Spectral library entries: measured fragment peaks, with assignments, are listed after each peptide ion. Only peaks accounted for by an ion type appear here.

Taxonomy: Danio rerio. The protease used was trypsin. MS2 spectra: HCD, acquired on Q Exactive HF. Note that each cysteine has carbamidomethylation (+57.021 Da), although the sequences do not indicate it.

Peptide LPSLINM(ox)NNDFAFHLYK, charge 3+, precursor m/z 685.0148
110.072 13 immonium H
120.081 100 immonium F
129.103 20 y1-H2O+
130.087 8 y1-NH3+
136.076 18 immonium Y
147.113 17 y1+
173.129 8 internal SL-CO
183.150 15 a2+
185.092 12 internal PS
201.124 10 internal SL
211.145 11 b2+
227.176 6 internal LI
228.135 10 internal IN
280.166 10 b3-H2O+
298.177 19 b3+
310.177 12 y2+
341.220 8 internal LIN
383.268 12 a4+
411.261 12 b4+
423.260 10 y3+
463.253 6 y7++
524.341 10 b5+
560.323 12 y4+
707.389 18 y5+
765.352 5 y12++
778.425 22 y6+
881.451 9 b8-H2O+
921.955 5 y15++
925.489 16 y7+
1040.516 11 y8+
1128.542 7 b10+
Chance of being right: 0.99

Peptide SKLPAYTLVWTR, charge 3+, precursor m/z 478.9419
136.076 60 immonium Y
141.102 6 internal PA-CO
159.091 16 immonium W
169.098 13 internal PA
175.119 28 y1+
187.145 19 internal TL-CO
215.138 7 internal TL
216.135 13 b2+
223.113 7 y3-NH3++
231.631 5 y3++
258.160 6 y2-H2O+
259.140 6 y2-NH3+
276.168 20 y2+
281.162 5 y4++
311.205 4 b3-H2O+
329.218 9 b3+
332.159 7 internal PAY
372.210 14 b7-H2O++
462.247 97 y3+
497.311 18 b5+
544.799 9 y9-H2O++
561.316 100 y4+
601.338 6 y10-H2O++
660.373 18 b6+
674.400 47 y5+
743.404 19 b7-H2O+
761.413 19 b7+
775.450 25 y6+
874.499 11 b8+
920.499 7 y7-H2O+
991.532 6 y8-H2O+
Chance of being right: 0.99

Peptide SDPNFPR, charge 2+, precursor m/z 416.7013
120.081 51 immonium F
158.093 15 y1-NH3+
175.072 17 a2+
175.120 100 y1+
203.068 16 b2+
255.147 11 y2-NH3+
272.172 20 y2+
307.159 14 y5-NH3++
315.672 53 y5++
419.242 22 y3+
533.284 49 y4+
630.337 63 y5+
Chance of being right: 0.95

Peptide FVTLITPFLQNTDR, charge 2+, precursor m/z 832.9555
120.081 36 immonium F
175.120 16 y1+
187.145 13 internal TL-CO
201.125 8 internal VT
215.140 24 internal TL
216.099 5 internal NT
219.150 30 a2+
247.146 24 b2+
328.225 10 internal TLI
330.182 31 b3-H2O+
348.193 31 b3+
433.279 6 a4+
443.266 20 b4-H2O+
461.278 14 b4+
495.755 9 y8++
633.298 6 y5+
893.442 6 y7+
990.503 100 y8+
1091.552 81 y9+
1204.632 40 y10+
1317.714 9 y11+
1318.721 9 y11+ M+1
1418.774 13 y12+
Chance of being right: 0.99

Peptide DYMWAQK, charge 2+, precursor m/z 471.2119
129.103 89 y1-H2O+
130.086 24 y1-NH3+
136.076 48 immonium Y
147.113 38 y1+
251.103 100 a2+
257.162 10 y2-H2O+
258.145 10 y2-NH3+
275.171 9 y2+
279.097 19 b2+
346.210 20 y3+
532.288 36 y4+
646.297 8 y5-NH3+
663.331 38 y5+
Chance of being right: 0.99